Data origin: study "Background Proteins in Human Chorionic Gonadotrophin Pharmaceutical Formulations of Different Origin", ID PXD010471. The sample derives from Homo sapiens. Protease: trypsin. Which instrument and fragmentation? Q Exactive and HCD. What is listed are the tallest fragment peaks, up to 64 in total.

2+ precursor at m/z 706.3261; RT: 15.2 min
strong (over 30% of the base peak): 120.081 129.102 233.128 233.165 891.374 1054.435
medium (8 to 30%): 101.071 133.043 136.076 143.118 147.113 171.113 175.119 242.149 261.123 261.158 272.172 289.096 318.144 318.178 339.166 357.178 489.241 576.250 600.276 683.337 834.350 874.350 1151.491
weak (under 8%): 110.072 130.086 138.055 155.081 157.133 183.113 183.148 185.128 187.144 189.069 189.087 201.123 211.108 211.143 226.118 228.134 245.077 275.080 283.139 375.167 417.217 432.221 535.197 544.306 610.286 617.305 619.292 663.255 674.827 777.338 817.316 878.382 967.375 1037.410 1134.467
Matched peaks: immonium Q = 101.071; immonium F = 120.081; y1-H2O = 129.102; y1-NH3 = 130.086; immonium C(cam) = 133.043; immonium Y = 136.076; y1 = 147.113; internal-PY-CO = 233.128; a2 = 233.165; internal-PY = 261.123; b2 = 261.158; internal-GGC(+57.02) = 275.080; internal-C(+57.02)Q = 289.096; internal-PYG = 318.144; y3 = 318.178; internal-PYGG = 375.167; y4 = 432.221; y5 = 489.241; internal-PYGGC(+57.02) = 535.197; y11++ = 576.250; y6-NH3 = 600.276; y6 = 617.305; internal-PYGGC(+57.02)Q = 663.255; y7 = 777.338; y8-NH3 = 817.316; y8 = 834.350; y9-NH3 = 874.350; y9 = 891.374; y10-NH3 = 1037.410; y10 = 1054.435; b11-NH3 = 1134.467; b11 = 1151.491
Proposed peptides:
1) LFPYGGC(+57.02)QGNGNK - confident
Modifications: carbamidomethylation on C7; Formula: C61H90N18O19S; Calculated monoisotopic mass: 1410.6350 Da; Cleavages seen: 11 of 12; Protein match: Protein AMBP (AMBP, P02760); Protein's organism: Homo sapiens; Termini: one end was not made by the enzyme; Order taken from the database: L1-F2